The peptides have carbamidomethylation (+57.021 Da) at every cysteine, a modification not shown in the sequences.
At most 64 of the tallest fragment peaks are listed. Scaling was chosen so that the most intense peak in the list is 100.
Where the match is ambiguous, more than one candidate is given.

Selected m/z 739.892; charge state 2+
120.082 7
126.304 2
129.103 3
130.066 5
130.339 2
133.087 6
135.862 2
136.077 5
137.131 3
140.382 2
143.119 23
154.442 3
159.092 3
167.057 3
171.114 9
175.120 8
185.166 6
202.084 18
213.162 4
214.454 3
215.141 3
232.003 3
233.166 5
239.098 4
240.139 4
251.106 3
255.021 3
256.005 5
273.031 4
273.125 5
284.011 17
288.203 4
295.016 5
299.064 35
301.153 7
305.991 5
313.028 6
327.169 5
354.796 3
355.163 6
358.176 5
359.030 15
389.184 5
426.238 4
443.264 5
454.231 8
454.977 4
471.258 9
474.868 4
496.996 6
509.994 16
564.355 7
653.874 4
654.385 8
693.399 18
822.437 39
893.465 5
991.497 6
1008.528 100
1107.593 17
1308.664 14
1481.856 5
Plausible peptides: {"GISNVWEEYIIR": "99%"}
Modified residues: none | Calculated mass: 1477.7565 Da | Explained intensity: 56% | Species: Homo sapiens | Stretches of unproven order: G1-I2, S3-N4, Y9-I10
Assignments:
- 136.077: immonium Y
- 143.119: a2
- 159.092: immonium W
- 171.114: b2
- 175.120: y1
- 202.084: SN internal
- 240.139: b3-H2O
- 288.203: y2
- 301.153: SNV internal
- 355.163: b4-NH3
- 443.264: a5
- 454.231: b5-NH3
- 471.258: b5
- 564.355: y4
- 693.399: y5
- 822.437: y6
- 991.497: y7-NH3
- 1008.528: y7
- 1107.593: y8
- 1308.664: y10

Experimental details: Taxon: Homo sapiens. The fragmentation method was HCD.